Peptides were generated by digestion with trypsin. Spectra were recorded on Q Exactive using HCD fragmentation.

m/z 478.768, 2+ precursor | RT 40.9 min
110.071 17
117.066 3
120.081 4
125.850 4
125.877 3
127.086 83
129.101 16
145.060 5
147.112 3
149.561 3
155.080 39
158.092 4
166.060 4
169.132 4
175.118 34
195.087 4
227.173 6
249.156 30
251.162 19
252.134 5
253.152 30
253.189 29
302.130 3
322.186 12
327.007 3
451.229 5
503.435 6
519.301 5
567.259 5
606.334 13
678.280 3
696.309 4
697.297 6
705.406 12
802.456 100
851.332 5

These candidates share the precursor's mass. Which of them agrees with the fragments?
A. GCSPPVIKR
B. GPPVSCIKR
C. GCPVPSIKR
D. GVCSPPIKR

Answer: B

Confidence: 0.99
Annotation: 127.09: a2, 155.08: b2, 158.09: y1-NH3, 175.12: y1, 252.13: b3, 519.30: y4, 606.33: y5, 705.41: y6, 802.46: y7